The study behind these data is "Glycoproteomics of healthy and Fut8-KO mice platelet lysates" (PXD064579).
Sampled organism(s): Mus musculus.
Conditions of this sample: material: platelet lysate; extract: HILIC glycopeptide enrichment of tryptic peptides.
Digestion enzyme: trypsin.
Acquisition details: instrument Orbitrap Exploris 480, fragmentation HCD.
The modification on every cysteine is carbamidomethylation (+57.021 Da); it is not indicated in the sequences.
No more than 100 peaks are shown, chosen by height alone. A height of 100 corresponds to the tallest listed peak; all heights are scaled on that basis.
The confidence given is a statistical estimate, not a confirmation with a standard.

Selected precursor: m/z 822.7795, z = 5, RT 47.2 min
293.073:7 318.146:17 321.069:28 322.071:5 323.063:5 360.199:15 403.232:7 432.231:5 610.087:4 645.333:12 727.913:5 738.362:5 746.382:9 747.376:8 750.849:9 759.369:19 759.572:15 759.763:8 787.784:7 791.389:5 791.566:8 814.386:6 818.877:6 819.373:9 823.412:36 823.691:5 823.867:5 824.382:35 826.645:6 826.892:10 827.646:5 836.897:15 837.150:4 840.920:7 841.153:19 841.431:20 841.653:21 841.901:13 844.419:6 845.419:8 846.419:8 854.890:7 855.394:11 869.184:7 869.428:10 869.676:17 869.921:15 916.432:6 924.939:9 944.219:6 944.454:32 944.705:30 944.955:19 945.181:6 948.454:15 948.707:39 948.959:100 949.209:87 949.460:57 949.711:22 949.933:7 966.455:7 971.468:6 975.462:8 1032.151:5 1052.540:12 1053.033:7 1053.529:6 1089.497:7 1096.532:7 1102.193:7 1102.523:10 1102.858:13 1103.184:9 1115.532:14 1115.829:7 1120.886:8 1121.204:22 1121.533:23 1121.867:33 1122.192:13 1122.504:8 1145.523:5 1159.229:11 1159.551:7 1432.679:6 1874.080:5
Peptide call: CCPGYIGPNCQLKVEEQQQLAHSNQAESHTAVDQGR
Conf.: 60%
Competing matches: none found
Annotation: a2+ 293.073, b2+ 321.069, b2+ 13C 322.071, y3+ 360.199, y6+ 645.333, y7+ 746.382, y15++ 818.877, prec-NH3^5 819.373, b14++ 824.382, y18-NH3++ 966.455